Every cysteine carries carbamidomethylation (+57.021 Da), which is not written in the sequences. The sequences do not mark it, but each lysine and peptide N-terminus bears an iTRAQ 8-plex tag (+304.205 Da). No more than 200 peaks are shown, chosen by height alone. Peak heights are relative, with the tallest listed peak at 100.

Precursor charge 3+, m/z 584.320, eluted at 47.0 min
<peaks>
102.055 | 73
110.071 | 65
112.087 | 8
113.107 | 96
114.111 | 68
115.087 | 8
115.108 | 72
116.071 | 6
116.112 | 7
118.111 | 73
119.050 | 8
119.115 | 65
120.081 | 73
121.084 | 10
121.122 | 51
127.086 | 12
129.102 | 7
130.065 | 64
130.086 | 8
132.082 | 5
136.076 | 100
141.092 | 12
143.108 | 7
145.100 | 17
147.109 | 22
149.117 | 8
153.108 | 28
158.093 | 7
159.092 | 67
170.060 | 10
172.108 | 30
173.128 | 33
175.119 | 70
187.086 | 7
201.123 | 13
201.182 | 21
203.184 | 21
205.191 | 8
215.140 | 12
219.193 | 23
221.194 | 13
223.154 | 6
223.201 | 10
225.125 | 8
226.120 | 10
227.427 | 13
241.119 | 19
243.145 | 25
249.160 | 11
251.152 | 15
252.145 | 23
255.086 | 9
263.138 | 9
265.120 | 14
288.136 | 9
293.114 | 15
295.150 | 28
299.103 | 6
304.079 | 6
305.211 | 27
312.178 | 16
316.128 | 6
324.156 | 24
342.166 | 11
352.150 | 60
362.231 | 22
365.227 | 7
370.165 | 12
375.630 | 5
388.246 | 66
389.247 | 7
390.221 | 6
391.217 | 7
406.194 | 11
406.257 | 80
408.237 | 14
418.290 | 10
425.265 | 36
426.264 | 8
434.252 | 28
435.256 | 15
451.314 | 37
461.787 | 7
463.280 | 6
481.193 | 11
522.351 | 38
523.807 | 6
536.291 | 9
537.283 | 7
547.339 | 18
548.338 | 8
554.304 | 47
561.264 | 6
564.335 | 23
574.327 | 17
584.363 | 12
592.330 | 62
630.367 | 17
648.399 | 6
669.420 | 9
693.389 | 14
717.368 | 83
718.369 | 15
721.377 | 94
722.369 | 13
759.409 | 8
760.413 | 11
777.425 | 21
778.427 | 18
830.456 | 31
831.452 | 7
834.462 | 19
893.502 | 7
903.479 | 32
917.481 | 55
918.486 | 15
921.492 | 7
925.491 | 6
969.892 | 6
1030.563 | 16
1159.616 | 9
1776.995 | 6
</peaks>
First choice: TWELSLYELHR (0.99)
PTMs: only the fixed ones
Formula: C74[13C]7H123N20[15N]O22
Intensity explained: 60%
Cleavages seen: 10 of 10
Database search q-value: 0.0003
Precursor neutral mass: 1749.938 Da
Assigned peaks: 136.076 imm(Y), 113.107 reporter, 721.377 b3, 717.368 y5, 406.257 b1, 102.055 imm(E), 118.111 reporter, 115.108 reporter, 175.119 y1, 114.111 reporter, 159.092 imm(W), 119.115 reporter, 110.071 imm(H), 592.330 b2, 917.481 y7, 121.122 reporter, 554.304 y4, 425.265 y3, 173.128 internal-LS-CO, 903.479 b5-H2O, 830.456 y6, 295.150 y2-NH3, 305.211 whole tag, 564.335 a2, 834.462 b4, 574.327 b2-H2O, 1030.563 y8, 312.178 y2, 293.114 internal-YE, 918.486 y7 isotope, 251.152 internal-LH, 718.369 y5 isotope, 693.389 a3, 408.237 y3-NH3, 265.120 internal-YE-CO, 201.123 internal-LS, 406.194 internal-LYE, 1159.616 y9, 288.136 internal-WE-CO, 536.291 y4-H2O, 112.087 imm(R-NH3), 426.264 y3 isotope, 831.452 y6 isotope, 537.283 y4-NH3, 158.093 y1-NH3, 921.492 b5, 893.502 a5, 116.112 reporter, 316.128 internal-WE, 223.154 internal-LH-CO

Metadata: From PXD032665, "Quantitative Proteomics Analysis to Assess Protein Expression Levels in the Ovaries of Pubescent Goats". The sample was sourced from Capra hircus. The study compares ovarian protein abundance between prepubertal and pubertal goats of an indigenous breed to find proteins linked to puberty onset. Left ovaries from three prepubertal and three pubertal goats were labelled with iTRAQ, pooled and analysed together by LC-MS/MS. Recorded for this sample: strain: Anhui white goat; material: ovary; itraq mix: prepubertal and pubertal ovaries. Proteolysis was carried out with trypsin. Spectra were acquired on Q Exactive HF.